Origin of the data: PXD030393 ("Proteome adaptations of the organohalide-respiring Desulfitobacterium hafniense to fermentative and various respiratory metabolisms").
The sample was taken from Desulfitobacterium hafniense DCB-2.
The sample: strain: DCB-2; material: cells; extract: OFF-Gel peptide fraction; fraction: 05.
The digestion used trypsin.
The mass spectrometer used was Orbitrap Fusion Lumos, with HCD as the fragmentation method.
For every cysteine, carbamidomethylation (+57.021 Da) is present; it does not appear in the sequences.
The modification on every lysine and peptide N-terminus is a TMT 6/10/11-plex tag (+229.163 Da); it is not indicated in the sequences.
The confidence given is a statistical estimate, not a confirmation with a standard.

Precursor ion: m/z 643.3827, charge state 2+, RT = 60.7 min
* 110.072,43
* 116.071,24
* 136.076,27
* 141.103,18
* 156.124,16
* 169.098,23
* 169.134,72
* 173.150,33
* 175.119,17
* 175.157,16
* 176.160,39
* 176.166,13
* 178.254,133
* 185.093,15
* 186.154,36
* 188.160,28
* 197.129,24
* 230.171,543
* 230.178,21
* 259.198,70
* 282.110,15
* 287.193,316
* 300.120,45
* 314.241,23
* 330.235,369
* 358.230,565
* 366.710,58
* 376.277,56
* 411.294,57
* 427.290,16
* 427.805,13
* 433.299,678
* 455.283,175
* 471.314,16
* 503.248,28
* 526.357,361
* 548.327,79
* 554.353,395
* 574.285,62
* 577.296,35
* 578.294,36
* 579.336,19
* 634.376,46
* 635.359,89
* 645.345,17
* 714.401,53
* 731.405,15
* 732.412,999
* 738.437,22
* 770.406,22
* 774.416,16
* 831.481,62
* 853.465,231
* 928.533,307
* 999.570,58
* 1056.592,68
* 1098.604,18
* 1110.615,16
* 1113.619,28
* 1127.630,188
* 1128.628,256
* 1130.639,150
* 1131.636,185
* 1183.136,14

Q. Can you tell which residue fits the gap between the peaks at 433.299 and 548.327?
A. Gap 115.028: aspartate (D), residue mass 115.027.

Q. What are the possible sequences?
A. GAPVPSDGK, very strong

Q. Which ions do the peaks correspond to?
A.
m/z 141.103: internal AP-CO
m/z 169.098: internal AP
m/z 169.134: internal PV-CO
m/z 185.093: internal PS
m/z 197.129: internal PV
m/z 230.171: intact tag
m/z 259.198: a1+
m/z 282.110: internal PSD-H2O
m/z 287.193: b1+
m/z 300.120: internal PSD
m/z 330.235: a2+
m/z 358.230: b2+
m/z 366.710: y5++
m/z 376.277: y1+
m/z 427.290: a3+
m/z 433.299: y2+
m/z 455.283: b3+
m/z 526.357: a4+
m/z 548.327: y3+
m/z 554.353: b4+
m/z 634.376: parent-H2O++
m/z 635.359: y4+
m/z 714.401: y5-H2O+
m/z 732.412: y5+
m/z 738.437: b6+
m/z 831.481: y6+
m/z 853.465: b7+
m/z 928.533: y7+
m/z 999.570: y8+

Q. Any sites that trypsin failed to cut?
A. No.

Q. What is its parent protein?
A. Uncharacterized protein (Dhaf_3035, B8FZZ7), residues 157 to 165.

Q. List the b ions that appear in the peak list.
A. b1, b2, b3, b4, b6 and b7.

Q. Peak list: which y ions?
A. y1, y2, y3, y4, y5, y6, y7 and y8.